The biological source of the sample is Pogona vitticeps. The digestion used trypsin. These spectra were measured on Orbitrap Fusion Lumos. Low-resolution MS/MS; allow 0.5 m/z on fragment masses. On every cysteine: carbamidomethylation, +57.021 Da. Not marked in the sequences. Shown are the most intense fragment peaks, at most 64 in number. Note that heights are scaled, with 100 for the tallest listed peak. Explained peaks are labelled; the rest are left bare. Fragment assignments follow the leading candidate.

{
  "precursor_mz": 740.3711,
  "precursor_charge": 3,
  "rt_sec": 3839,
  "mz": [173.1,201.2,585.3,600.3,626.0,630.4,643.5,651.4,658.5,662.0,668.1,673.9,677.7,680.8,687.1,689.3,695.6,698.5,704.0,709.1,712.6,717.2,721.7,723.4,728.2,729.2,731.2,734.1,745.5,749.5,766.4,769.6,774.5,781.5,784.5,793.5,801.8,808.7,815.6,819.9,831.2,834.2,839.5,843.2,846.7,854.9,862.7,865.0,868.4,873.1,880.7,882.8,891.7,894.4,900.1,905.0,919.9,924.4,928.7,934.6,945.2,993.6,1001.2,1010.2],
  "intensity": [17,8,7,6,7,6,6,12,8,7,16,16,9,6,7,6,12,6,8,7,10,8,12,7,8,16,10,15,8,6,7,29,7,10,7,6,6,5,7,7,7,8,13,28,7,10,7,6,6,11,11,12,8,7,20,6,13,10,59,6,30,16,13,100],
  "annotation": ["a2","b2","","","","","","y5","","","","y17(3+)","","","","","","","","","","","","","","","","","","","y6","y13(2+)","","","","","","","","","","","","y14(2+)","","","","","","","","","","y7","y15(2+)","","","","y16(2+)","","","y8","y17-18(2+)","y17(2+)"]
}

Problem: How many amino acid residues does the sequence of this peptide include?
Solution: 19 residues.

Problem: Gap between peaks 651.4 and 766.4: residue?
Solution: Difference 115.0, in line with aspartate (D) (residue mass 115.0).

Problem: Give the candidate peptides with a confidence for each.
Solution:
#1 SIYGNFDSDQVVKDISLYR - very high, 99%